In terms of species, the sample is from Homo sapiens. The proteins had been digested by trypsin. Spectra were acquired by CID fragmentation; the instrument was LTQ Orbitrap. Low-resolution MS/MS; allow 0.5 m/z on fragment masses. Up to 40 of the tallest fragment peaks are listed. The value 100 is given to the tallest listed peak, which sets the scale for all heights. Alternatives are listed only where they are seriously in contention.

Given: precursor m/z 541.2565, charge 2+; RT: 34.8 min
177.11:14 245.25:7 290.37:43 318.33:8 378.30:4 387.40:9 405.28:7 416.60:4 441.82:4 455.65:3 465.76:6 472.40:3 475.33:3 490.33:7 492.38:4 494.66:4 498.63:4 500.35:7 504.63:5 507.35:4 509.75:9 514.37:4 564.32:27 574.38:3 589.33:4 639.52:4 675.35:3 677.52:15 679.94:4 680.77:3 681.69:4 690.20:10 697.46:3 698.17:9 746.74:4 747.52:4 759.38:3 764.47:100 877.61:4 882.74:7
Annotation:
- 177.11: a1
- 290.37: a2
- 318.33: b2
- 378.30: y3
- 387.40: b3-H2O
- 405.28: b3
- 500.35: b4-H2O
- 507.35: y4
- 564.32: y5
- 677.52: y6
- 764.47: y7
- 877.61: y8
Proposed peptide: (cam)-FISLGEAC(cam)K
Assignment confidence: highly likely, 85%
Molecular formula: C47H76N12O15S | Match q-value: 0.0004 | Protein match: Complement C3 (C3, P01024) | Protein's organism: Homo sapiens | Stretches of unproven order: A7-K9